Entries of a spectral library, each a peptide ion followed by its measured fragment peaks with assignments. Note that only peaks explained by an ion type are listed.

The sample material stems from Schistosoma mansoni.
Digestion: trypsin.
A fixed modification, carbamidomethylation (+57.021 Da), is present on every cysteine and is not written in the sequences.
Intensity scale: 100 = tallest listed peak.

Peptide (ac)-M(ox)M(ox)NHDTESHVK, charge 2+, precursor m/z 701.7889
- 102.055 2% (immonium E)
- 110.071 100% (immonium H)
- 129.102 27% (y1-H2O)
- 130.086 9% (y1-NH3)
- 147.112 17% (y1)
- 190.053 18% (b1)
- 197.103 2% (internal SH-CO)
- 225.097 6% (internal SH)
- 237.135 2% (internal HV)
- 246.181 15% (y2)
- 252.108 2% (internal NH)
- 253.091 2% (internal HD)
- 262.085 2% (internal M(ox)N)
- 273.088 2% (b2-CH4SO)
- 383.238 6% (y3)
- 470.272 8% (y4)
- 639.213 2% (b5-CH4SO)
- 815.382 10% (y7)
- 869.306 5% (b7-CH4SO)
- 952.449 11% (y8)
- 956.334 5% (b8-CH4SO)
- 1002.319 8% (b8-H2O)
- 1020.340 6% (b8)
Confidence in the match: 0.99